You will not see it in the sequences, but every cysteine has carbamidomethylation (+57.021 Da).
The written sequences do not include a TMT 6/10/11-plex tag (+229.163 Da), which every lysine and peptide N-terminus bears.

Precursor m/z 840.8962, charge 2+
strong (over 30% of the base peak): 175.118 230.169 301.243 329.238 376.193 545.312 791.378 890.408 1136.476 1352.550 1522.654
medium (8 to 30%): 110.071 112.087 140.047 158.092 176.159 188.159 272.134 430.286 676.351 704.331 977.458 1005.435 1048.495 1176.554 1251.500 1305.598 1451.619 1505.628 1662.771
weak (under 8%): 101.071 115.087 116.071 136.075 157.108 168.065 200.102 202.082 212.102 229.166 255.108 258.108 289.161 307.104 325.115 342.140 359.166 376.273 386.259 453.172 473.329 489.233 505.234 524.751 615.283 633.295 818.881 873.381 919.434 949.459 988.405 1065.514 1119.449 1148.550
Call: VTDMDWAQESNR
Assignment confidence: firm
Modifications: only the fixed ones
Molecular formula: C67[13C]4H110N19[15N]O25S
Monoisotopic mass: 1679.7776 Da
Error: +0.1 ppm
Explained intensity: 80%
Bonds covered: 11 of 11
Organism: Nematostella vectensis
Neutral mass: 1679.778 Da
Residues the ladder does not order: none
Peak labels: 101.071 [immonium Q], 112.087 [immonium R-17], 157.108 [y1-18], 158.092 [y1-17], 175.118 [y1], 200.102 [internal AQ], 202.082 [internal SN], 230.169 [whole tag], 258.108 [internal QE], 272.134 [y2-17], 289.161 [y2], 301.243 [a1], 329.238 [b1], 359.166 [y3-17], 376.193 [y3], 430.286 [b2], 505.234 [y4], 545.312 [b3], 615.283 [y5-18], 633.295 [y5], 676.351 [b4], 704.331 [y6], 791.378 [b5], 873.381 [y7-17], 890.408 [y7], 949.459 [a6], 977.458 [b6], 988.405 [y8-17], 1005.435 [y8], 1048.495 [b7], 1119.449 [y9-17], 1136.476 [y9], 1148.550 [a8], 1176.554 [b8], 1251.500 [y10], 1305.598 [b9], 1352.550 [y11]

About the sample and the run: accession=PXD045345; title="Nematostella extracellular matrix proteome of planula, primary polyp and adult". Sample from Nematostella vectensis. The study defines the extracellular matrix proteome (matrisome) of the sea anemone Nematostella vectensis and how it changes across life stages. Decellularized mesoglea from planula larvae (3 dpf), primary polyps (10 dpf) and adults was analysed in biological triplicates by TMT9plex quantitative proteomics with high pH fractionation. Sample conditions: material: decellularized mesoglea (extracellular matrix). enzyme=trypsin. The data come from Q Exactive.